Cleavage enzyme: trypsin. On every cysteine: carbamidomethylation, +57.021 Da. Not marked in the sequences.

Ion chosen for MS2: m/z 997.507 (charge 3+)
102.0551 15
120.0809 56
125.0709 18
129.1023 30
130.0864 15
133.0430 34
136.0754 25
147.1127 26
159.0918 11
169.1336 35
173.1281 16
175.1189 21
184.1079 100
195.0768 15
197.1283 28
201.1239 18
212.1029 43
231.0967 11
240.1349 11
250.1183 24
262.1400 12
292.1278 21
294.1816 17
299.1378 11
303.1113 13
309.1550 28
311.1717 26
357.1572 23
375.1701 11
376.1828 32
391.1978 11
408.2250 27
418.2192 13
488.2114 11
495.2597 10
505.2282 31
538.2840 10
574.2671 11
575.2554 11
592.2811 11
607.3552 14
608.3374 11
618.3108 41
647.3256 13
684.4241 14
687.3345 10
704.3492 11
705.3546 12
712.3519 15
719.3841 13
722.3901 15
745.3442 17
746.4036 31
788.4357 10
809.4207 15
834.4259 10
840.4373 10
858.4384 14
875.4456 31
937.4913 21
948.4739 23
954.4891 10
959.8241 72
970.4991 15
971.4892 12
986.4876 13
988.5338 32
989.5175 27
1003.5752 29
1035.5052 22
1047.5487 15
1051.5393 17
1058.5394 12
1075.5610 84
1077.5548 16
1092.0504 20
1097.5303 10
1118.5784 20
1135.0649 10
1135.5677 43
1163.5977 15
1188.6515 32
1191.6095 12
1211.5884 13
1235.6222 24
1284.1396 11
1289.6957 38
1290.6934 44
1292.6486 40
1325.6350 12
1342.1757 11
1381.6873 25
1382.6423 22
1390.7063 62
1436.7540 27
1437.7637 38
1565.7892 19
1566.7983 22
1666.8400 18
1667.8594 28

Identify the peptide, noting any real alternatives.
NPPVNSLSLECLTEFTISLEKLENDK
Conf.: firm, 99%
Not ruled out: nothing close

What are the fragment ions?
immonium E = 102.0551 | immonium F = 120.0809 | y1-H2O = 129.1023 | y1-NH3 = 130.0864 | immonium C(cam) = 133.0430 | y1 = 147.1127 | internal PV-CO = 169.1336 | internal SL-CO = 173.1281 | a2 = 184.1079 | b2-NH3 = 195.0768 | internal PV = 197.1283 | internal SL = 201.1239 | b2 = 212.1029 | internal TE = 231.0967 | y2 = 262.1400 | b3-NH3 = 292.1278 | internal PPV = 294.1816 | b3 = 309.1550 | internal PVN = 311.1717 | internal CLT-H2O = 357.1572 | internal CLT = 375.1701 | y3 = 376.1828 | b4-NH3 = 391.1978 | b4 = 408.2250 | internal PPVNS = 495.2597 | y4 = 505.2282 | y9++ = 538.2840 | b6-NH3 = 592.2811 | internal PPVNSL = 608.3374 | y5 = 618.3108 | b7-NH3 = 705.3546 | b7 = 722.3901 | y6 = 746.4036 | b8 = 809.4207 | y7 = 875.4456 | y16++ = 970.4991 | y8-NH3 = 971.4892 | y8 = 988.5338 | b10 = 1051.5393 | y9-NH3 = 1058.5394 | y9 = 1075.5610 | y19++ = 1135.0649 | y10 = 1188.6515 | y20++ = 1191.6095 | b11 = 1211.5884 | y11 = 1289.6957 | y11 isotope = 1290.6934 | y24-NH3++ = 1381.6873 | y12 = 1436.7540 | y12 isotope = 1437.7637 | y13 = 1565.7892 | y13 isotope = 1566.7983 | y14 = 1666.8400